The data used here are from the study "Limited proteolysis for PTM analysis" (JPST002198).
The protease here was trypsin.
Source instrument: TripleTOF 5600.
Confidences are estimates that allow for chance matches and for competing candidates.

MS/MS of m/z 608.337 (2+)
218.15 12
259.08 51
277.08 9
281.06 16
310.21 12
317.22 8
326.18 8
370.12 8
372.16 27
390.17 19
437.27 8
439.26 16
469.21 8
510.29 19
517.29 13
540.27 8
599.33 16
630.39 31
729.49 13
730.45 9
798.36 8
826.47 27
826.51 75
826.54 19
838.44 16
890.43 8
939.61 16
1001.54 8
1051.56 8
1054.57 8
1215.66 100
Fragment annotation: y(2) = 218.15 | b(2)-H2O = 259.08 | b(2) = 277.08 | LPV internal = 310.21 | y(3) = 317.22 | b(3)-H2O = 372.16 | b(3) = 390.17 | PVLE internal = 439.26 | b(4)-H2O = 469.21 | PVLEA internal = 510.29 | y(5) = 517.29 | p-H2O++ = 599.33 | y(6) = 630.39 | y(8) = 826.51 | y(9) = 939.61 | b(10)-H2O = 1051.56
Top candidate: EM[Oxidation]LPVLEAVAK [high]
Formula: C54H94N12O17S
Calculated monoisotopic mass: 1214.6581 Da
Share of listed intensity explained: 56%
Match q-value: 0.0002
Source protein: Chaperonin GroEL (groEL, P0A6F7)
Protein's organism: Escherichia coli
Stretches of unproven order: E1-M2, P4-V5, E7-A8, A10-K11